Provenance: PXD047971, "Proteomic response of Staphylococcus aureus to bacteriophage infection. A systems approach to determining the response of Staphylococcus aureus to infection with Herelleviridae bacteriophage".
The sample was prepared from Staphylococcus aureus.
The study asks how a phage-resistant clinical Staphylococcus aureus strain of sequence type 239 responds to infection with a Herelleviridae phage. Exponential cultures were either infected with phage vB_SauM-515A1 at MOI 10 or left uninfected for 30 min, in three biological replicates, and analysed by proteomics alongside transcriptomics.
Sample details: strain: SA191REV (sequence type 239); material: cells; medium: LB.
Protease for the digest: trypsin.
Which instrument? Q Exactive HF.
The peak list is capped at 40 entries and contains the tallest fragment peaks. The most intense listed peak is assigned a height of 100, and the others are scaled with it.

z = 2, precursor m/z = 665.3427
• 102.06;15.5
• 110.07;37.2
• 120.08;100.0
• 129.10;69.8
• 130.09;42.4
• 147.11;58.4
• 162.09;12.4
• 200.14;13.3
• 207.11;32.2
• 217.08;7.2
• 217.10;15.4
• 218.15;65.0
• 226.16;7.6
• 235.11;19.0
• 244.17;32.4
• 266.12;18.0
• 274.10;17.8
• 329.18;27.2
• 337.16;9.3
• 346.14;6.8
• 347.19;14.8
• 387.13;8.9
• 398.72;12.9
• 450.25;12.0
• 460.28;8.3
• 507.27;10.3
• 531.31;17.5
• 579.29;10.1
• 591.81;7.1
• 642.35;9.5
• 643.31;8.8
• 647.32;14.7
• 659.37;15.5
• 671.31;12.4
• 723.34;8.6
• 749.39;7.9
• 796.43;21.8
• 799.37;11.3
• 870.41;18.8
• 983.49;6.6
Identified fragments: F immonium = 120.08; y1-H2O = 129.10; y2 = 218.15; y1 = 147.11; y1-NH3 = 130.09; H immonium = 110.07; a2 = 207.11; y3-H2O = 329.18; y7 = 796.43; b2 = 235.11; b8 = 870.41; int(HQ) = 266.12; int(SEG) = 274.10; y5 = 531.31; E immonium = 102.06; y6 = 659.37; b2-H2O = 217.10; y3 = 347.19; y2-H2O = 200.14; y7++ = 398.72; b6 = 671.31; int(LHQA) = 450.25; b7 = 799.37; y6-NH3 = 642.35; int(HQA) = 337.16; y4 = 460.28; int(SE) = 217.08; y11++ = 591.81; b3-H2O = 346.14; b9 = 983.49
First choice: FSEGLHQAIEAK
How sure: near certain, 99%
Modified residues: none | Elemental formula: C59H92N16O19 | Monoisotopic mass: 1328.6725 Da | Matched intensity: 86% | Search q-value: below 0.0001 | Taxon: Staphylococcus aureus | Observed mass: 1328.671 Da